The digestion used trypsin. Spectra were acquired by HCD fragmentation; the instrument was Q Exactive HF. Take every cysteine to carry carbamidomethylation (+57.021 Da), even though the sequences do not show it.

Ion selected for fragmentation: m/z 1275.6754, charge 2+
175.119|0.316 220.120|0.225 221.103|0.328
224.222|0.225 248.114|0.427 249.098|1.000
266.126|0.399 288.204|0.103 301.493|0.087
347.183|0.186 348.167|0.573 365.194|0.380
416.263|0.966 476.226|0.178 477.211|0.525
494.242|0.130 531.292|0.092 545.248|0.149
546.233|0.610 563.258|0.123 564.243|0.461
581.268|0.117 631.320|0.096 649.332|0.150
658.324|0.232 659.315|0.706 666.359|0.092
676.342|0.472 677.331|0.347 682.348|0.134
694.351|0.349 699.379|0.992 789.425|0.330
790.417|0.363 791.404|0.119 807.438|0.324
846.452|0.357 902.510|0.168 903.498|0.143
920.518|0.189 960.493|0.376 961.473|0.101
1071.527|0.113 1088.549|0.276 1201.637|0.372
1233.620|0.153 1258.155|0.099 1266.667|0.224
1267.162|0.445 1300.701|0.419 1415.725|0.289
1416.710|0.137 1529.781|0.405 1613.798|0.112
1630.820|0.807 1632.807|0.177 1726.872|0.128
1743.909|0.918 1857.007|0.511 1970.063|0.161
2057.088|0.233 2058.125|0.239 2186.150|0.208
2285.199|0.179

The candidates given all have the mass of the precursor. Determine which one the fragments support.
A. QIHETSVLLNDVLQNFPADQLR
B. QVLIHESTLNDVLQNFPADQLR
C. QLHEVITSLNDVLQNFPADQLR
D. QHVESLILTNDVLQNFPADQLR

D (QHVESLILTNDVLQNFPADQLR). b and y ions matched to peaks: 12 for A, 14 for B, 12 for C and 26 for D.

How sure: 99%
Identified fragments: y1+ = 175.119, b2-H2O+ = 248.114, b2-NH3+ = 249.098, b2+ = 266.126, y2+ = 288.204, b3-H2O+ = 347.183, b3-NH3+ = 348.167, b3+ = 365.194, y3+ = 416.263, b4-H2O+ = 476.226, b4-NH3+ = 477.211, b4+ = 494.242, y4+ = 531.292, b5-H2O+ = 563.258, b5-NH3+ = 564.243, b5+ = 581.268, b12-H2O++ = 666.359, b6-H2O+ = 676.342, b6-NH3+ = 677.331, y6-NH3+ = 682.348, b6+ = 694.351, y6+ = 699.379, b7-H2O+ = 789.425, b7-NH3+ = 790.417, b7+ = 807.438, y7+ = 846.452, b8-H2O+ = 902.510, b8-NH3+ = 903.498, b8+ = 920.518, y8+ = 960.493, y9-NH3+ = 1071.527, y9+ = 1088.549, y10+ = 1201.637, b11-NH3+ = 1233.620, p-H2O++ = 1266.667, p-NH3++ = 1267.162, y11+ = 1300.701, y12+ = 1415.725, y13+ = 1529.781, y14-NH3+ = 1613.798, y14+ = 1630.820, y15-NH3+ = 1726.872, y15+ = 1743.909, y16+ = 1857.007, y17+ = 1970.063, y18+ = 2057.088, y19+ = 2186.150, y20+ = 2285.199